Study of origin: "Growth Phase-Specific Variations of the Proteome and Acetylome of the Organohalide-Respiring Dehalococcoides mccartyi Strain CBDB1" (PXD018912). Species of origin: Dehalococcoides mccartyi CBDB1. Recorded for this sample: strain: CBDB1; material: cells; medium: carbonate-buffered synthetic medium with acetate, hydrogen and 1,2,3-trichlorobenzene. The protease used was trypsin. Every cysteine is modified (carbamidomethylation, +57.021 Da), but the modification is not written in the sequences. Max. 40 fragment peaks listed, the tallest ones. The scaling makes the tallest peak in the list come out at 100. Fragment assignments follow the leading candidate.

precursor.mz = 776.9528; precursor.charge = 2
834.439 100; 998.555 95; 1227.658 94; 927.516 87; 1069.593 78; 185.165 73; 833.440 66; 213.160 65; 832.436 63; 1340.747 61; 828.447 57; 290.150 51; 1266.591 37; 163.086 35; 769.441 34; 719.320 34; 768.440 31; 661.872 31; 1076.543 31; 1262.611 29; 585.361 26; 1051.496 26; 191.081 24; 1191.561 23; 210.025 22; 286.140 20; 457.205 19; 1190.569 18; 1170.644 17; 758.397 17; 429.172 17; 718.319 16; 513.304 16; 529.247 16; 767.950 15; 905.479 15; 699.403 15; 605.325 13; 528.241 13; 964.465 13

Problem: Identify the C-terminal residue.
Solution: Lysine, symbol K.

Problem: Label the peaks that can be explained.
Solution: 585.361 y(5)+; 699.403 y(6)+; 828.447 y(7)+; 927.516 y(8)+; 998.555 y(9)+; 1069.593 y(10)+; 1170.644 y(11)+; 1227.658 y(12)+; 1340.747 y(13)+; 213.160 b(2)+; 605.325 y(12)-H2O++; 661.872 y(13)-H2O++; 185.165 a(2)+; 767.950 parent-H2O++; 768.440 parent-NH3++

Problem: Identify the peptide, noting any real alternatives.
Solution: VILGTAAVENPELVK
Confidence in the match: near certain, 99%

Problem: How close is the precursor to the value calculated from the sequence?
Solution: From the calculated m/z, 776.9509, an error of +2.5 ppm follows.